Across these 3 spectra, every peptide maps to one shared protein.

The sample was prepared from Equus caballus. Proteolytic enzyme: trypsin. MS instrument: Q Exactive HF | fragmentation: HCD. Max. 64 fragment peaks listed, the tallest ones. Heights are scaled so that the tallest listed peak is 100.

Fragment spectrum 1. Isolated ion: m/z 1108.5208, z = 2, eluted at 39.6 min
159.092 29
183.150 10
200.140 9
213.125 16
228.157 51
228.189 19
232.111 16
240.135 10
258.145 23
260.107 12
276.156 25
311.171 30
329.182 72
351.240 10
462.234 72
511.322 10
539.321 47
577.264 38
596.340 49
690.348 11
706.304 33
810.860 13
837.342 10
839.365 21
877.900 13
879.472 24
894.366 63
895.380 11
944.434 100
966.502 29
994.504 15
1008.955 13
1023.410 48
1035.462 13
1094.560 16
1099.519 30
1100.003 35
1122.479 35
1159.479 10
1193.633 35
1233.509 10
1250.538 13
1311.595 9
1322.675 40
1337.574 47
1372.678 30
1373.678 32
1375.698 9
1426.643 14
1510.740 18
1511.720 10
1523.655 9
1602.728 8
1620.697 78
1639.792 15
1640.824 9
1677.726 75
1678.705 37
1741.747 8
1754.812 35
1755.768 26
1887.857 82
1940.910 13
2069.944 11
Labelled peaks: 276.156 [y2]; 462.234 [y3]; 577.264 [y4]; 706.304 [y5]; 837.342 [y6]; 894.366 [y7]; 1023.410 [y8]; 1122.479 [y9]; 1250.538 [y10]; 1337.574 [y11]; 1523.655 [y12]; 1620.697 [y13]; 810.860 [y13^2]; 1677.726 [y14]; 839.365 [y14^2]; 1887.857 [y16]; 944.434 [y16^2]; 1008.955 [y17^2]; 200.140 [b2]; 329.182 [b3]; 539.321 [b5]; 596.340 [b6]; 879.472 [b8]; 966.502 [b9]; 1094.560 [b10]; 1193.633 [b11]; 1322.675 [b12]; 690.348 [b13^2]; 1510.740 [b14]; 1639.792 [b15]; 1754.812 [b16]; 877.900 [b16^2]; 1940.910 [b17]; 2069.944 [b18]; 1035.462 [b18^2]; 258.145 [y2-H2O]; 1233.509 [y10-NH3]; 311.171 [b3-H2O]; 511.322 [a5]; 1099.519 [p-H2O^2]; 1100.003 [p-NH3^2]; 159.092 [immonium W]
Call: KAEPLGPWSQVEGMEDWEK
P(correct): 0.99

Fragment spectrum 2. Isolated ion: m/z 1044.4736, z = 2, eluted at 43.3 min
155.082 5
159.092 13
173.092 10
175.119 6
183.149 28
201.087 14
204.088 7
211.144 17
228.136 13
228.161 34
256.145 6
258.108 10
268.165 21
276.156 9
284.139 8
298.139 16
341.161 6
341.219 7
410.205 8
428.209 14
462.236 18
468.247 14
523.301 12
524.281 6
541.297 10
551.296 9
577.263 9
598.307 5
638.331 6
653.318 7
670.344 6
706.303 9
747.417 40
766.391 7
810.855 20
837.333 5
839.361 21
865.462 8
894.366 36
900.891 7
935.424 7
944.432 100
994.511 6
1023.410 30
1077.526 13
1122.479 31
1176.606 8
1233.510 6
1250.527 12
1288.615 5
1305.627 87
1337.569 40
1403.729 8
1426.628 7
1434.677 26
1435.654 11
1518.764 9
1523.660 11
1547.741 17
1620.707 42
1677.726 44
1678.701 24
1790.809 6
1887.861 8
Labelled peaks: 276.156 [y2]; 462.236 [y3]; 577.263 [y4]; 706.303 [y5]; 894.366 [y7]; 1023.410 [y8]; 1122.479 [y9]; 1250.527 [y10]; 1337.569 [y11]; 1523.660 [y12]; 1620.707 [y13]; 810.855 [y13^2]; 1677.726 [y14]; 839.361 [y14^2]; 1790.809 [y15]; 1887.861 [y16]; 944.432 [y16^2]; 201.087 [b2]; 298.139 [b3]; 468.247 [b5]; 1233.510 [y10-NH3]; 935.424 [y16-H2O^2]; 173.092 [a2]; 155.082 [internal GP]; 183.149 [internal PL-CO]; 211.144 [internal PL]; 228.136 [internal QV]; 256.145 [internal PW-CO]; 268.165 [internal PLG]; 284.139 [internal PW]; 341.161 [internal GPW]; 551.296 [internal PLGPW]; 638.331 [internal PLGPWS]; 159.092 [immonium W]
Call: AEPLGPWSQVEGMEDWEK
P(correct): 0.99
Probably co-isolated: ADAVTLDGGLVYEAGLHPYK (2+), giving 258.108 [b3]; 1176.606 [y10]; 1403.729 [y13]; 1518.764 [y14]

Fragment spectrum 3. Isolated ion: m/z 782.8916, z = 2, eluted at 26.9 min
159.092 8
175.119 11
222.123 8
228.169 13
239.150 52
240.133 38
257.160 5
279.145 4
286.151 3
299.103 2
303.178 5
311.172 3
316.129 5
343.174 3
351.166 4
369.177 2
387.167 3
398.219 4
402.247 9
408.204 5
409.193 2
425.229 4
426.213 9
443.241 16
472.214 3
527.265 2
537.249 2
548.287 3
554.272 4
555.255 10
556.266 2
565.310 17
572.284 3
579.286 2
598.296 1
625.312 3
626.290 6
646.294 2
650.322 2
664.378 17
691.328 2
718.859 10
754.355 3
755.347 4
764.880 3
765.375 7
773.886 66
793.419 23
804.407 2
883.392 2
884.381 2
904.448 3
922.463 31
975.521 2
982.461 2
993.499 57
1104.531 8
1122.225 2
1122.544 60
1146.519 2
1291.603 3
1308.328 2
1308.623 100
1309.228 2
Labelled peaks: 175.119 [y1]; 303.178 [y2]; 402.247 [y3]; 565.310 [y4]; 664.378 [y5]; 793.419 [y6]; 922.463 [y7]; 993.499 [y8]; 1122.544 [y9]; 1308.623 [y10]; 718.859 [y11^2]; 257.160 [b2]; 443.241 [b3]; 572.284 [b4]; 286.151 [y2-NH3]; 548.287 [y4-NH3]; 904.448 [y7-H2O]; 1104.531 [y9-H2O]; 1291.603 [y10-NH3]; 239.150 [b2-H2O]; 240.133 [b2-NH3]; 425.229 [b3-H2O]; 426.213 [b3-NH3]; 554.272 [b4-H2O]; 555.255 [b4-NH3]; 625.312 [b5-H2O]; 626.290 [b5-NH3]; 754.355 [b6-H2O]; 883.392 [b7-H2O]; 884.381 [b7-NH3]; 982.461 [b8-H2O]; 1146.519 [b9-NH3]; 773.886 [p-H2O^2]; 316.129 [internal WE]; 387.167 [internal WEA]; 159.092 [immonium W]
Call: QKWEAEEVYVQR
P(correct): 0.99

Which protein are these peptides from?
Zinc-alpha-2-glycoprotein (AZGP1, A0A3Q2I8Y6).

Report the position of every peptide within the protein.
KAEPLGPWSQVEGMEDWEK (92-110), AEPLGPWSQVEGMEDWEK (93-110), QKWEAEEVYVQR (191-202).

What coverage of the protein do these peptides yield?
Coverage by residue: 31 of 337 (9%).